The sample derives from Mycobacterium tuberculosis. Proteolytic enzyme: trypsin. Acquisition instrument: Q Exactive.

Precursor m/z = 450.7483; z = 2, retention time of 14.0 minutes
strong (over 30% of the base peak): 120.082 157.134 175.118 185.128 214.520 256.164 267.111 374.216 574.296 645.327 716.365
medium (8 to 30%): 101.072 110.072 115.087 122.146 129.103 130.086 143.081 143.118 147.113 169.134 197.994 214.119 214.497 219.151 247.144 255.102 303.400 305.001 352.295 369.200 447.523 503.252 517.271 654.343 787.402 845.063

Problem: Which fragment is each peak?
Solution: 175.118 = y1, 374.216 = y4, 503.252 = y5, 574.296 = y6, 645.327 = y7, 716.365 = y8, 787.402 = y9, 185.128 = b2, 256.164 = b3, 157.134 = a2, 115.087 = int(AA-CO), 143.081 = int(AA), 214.119 = int(AAA)

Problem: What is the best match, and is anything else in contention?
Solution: LAAAAEAAGR
Match confidence: 99%
Competing matches: nothing close